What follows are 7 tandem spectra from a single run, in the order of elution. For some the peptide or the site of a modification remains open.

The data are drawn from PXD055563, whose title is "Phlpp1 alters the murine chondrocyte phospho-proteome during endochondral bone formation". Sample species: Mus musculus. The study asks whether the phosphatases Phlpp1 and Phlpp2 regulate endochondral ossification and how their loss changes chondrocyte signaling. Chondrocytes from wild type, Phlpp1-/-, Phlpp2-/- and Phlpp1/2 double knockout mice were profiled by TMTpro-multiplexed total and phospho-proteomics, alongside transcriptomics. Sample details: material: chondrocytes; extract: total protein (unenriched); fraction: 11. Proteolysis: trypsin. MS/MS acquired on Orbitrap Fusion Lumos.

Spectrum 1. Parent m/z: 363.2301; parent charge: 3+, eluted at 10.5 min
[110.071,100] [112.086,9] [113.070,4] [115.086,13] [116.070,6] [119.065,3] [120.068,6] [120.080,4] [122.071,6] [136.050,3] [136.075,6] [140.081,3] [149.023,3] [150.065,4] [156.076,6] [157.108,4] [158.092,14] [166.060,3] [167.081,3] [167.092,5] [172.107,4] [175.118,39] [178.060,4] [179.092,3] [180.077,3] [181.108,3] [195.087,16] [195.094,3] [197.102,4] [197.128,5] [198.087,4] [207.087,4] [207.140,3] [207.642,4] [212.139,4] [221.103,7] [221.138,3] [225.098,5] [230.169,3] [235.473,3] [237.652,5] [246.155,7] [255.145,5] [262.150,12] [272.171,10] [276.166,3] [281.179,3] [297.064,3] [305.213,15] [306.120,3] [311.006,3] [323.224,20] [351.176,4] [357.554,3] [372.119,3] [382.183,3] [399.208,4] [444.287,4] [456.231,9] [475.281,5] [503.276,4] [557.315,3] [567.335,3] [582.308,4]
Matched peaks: none
Peptide call: no confident match

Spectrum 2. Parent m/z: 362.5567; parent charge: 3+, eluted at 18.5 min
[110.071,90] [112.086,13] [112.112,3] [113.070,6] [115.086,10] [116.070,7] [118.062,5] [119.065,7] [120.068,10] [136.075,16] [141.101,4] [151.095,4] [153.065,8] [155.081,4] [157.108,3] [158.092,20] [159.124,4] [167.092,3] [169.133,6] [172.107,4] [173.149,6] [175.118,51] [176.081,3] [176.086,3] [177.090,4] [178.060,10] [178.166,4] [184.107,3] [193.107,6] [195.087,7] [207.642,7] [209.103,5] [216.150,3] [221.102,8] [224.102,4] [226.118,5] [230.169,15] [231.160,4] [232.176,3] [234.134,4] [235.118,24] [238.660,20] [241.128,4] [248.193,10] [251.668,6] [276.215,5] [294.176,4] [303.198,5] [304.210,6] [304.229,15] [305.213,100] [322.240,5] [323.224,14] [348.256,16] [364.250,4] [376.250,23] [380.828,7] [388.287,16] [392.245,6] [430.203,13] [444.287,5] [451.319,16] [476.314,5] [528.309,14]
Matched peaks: none
Peptide call: no reliable match

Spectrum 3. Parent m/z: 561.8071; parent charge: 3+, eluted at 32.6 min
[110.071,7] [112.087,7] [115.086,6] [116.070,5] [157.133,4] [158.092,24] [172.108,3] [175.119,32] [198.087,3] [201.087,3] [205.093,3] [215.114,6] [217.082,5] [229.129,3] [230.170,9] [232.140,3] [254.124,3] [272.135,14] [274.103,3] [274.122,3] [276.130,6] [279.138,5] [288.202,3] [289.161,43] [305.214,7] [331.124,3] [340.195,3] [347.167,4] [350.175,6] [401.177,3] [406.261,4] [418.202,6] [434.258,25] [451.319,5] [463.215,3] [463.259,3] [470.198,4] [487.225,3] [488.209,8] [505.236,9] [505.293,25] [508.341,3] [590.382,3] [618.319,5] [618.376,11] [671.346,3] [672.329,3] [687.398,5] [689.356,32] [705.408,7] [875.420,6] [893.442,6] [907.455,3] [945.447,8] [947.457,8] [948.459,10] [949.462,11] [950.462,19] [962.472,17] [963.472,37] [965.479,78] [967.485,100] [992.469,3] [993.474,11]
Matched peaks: none
Peptide call: unknown
Seems to contain ions of: (tmtpro)-EAISEGGR (2+), giving 175.119: y1; 232.140: y2; 289.161: y3; 418.202: y4; 505.236: y5; 505.293: b2; 618.319: y6; 618.376: b3; 689.356: y7; 705.408: b4

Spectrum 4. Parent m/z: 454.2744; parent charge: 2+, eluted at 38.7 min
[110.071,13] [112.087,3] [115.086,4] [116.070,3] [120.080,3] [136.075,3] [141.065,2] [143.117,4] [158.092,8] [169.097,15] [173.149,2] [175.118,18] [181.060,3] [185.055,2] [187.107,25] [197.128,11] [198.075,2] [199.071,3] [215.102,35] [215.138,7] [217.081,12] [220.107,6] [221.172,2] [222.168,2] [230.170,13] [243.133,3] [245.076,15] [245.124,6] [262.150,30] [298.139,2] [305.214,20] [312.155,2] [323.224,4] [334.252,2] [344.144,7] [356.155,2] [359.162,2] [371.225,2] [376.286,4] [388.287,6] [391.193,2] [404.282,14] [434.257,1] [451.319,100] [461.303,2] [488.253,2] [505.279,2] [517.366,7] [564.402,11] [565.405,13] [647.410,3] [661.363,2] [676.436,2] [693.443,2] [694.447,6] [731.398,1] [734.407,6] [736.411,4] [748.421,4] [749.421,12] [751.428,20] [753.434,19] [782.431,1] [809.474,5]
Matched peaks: none
Peptide call: no reliable match

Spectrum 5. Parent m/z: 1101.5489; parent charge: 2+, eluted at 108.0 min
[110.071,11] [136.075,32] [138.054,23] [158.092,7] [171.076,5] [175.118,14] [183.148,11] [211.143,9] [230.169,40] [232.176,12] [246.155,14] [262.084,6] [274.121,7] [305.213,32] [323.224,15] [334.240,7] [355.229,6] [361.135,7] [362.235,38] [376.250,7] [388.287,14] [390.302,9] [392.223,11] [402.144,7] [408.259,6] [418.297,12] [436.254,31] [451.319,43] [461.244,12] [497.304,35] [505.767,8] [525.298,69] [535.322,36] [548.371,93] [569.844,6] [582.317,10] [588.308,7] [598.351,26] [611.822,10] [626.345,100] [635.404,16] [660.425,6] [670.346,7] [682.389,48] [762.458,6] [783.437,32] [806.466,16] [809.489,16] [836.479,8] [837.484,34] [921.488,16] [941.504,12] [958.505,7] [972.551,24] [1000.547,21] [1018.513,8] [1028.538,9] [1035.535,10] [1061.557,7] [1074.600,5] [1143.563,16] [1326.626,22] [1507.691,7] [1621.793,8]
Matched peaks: none
Peptide call: not identified

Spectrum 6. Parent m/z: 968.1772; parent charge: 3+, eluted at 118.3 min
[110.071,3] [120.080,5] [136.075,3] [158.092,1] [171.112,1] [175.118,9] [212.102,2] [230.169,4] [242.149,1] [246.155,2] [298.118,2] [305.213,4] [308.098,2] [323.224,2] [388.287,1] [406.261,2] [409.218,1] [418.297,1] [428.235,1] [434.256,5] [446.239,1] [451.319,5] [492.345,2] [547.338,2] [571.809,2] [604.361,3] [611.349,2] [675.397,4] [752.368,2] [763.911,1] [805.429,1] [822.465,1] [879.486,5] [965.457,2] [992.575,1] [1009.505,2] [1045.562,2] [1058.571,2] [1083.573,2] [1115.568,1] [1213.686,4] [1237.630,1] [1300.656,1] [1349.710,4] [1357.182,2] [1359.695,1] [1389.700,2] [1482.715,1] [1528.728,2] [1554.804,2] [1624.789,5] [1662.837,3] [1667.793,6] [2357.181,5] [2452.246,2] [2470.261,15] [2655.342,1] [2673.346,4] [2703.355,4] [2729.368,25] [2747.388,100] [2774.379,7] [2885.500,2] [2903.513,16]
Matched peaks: none
Peptide call: not identified

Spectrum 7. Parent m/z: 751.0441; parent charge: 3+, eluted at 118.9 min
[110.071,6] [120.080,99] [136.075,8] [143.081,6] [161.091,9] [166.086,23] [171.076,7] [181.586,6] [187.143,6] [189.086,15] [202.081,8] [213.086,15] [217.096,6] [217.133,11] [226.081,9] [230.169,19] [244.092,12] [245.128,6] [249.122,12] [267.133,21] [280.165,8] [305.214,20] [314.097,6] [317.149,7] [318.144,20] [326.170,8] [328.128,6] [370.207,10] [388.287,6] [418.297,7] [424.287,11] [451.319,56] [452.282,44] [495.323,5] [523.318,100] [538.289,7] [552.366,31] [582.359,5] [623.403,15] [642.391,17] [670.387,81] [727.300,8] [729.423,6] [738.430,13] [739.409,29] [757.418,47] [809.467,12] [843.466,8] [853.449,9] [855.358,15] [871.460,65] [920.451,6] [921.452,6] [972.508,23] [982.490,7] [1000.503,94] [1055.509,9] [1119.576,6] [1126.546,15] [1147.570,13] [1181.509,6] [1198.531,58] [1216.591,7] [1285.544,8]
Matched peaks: none
Peptide call: not identified